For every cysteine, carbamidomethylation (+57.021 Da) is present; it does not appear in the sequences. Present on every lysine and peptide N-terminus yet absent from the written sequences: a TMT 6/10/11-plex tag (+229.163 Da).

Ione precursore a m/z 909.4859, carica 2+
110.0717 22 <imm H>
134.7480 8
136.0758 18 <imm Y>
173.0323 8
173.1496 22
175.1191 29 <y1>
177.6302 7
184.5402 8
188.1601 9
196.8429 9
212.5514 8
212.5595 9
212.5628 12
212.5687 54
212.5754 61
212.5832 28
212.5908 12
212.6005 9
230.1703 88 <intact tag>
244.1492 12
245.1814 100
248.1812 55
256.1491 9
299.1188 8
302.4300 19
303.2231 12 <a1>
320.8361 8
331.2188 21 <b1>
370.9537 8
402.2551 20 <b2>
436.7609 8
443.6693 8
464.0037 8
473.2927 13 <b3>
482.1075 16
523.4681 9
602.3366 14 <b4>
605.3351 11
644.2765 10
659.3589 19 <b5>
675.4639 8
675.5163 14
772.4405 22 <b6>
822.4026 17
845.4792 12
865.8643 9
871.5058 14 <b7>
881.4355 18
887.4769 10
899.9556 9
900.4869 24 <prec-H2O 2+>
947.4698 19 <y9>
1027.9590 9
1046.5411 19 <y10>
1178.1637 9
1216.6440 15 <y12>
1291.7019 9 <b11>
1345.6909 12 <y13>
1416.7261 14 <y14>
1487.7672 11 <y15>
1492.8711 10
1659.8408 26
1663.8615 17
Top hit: TAAEGLVGSYIHTGGR [99%]
PTMs: only the fixed ones | Molecular formula: C76[13C]4H129N22[15N]O25 | Monoisotopic mass: 1816.9635 Da | Precursor error: -3.4 ppm | Share of listed intensity explained: 37% | Bond coverage: 9 of 15 | Measured neutral mass: 1816.957 Da

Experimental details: Species sampled: Synechococcus elongatus PCC 7942 = FACHB-805. Conditions of this sample: strain: PCC 7942; method: TMT labelling, nanoLC-MS/MS Q Exactive HF-X, HCD DDA; mixed conditions: uninduced, 2 h induced, 4 h induced degron system (3 replicates each). Peptides were produced with trypsin as the protease.